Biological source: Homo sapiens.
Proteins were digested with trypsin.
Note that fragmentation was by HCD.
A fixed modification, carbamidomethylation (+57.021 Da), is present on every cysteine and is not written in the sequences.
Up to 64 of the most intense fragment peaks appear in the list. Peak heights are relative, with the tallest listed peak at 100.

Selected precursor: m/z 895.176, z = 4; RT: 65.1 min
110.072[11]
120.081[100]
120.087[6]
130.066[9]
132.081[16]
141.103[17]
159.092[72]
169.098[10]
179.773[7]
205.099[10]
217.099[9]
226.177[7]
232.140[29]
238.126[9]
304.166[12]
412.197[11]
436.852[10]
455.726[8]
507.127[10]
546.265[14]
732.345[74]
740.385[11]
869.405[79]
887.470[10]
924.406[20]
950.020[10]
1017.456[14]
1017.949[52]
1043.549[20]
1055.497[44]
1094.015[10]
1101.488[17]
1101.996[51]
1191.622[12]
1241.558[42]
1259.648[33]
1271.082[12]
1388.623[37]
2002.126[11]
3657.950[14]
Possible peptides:
1. FGVFIHWGVFSVPAWGSEWFWWHWQGEGR [high, 99%]
Modified residues: none
Monoisotopic mass: 3576.6734 Da
Taxon: Homo sapiens
Stretches of unproven order: F1-G2, F4-W7, G8-V9, F10-V12, P13-A14, G16-W19, Q25-E27, G28-R29
Assignments:
110.07	imm(H)
120.08	imm(F)
141.10	internal PA-28
159.09	imm(W)
169.10	internal PA
205.10	b2
232.14	y2
304.17	b3
412.20	internal PAWG
546.27	y5
732.35	y6
869.41	y7
887.47	b7
924.41	y14^2+
1017.46	y15^2+
1043.55	b9
1055.50	y8
1101.49	y17^2+
1241.56	y9
1259.65	b11-18
1388.62	y10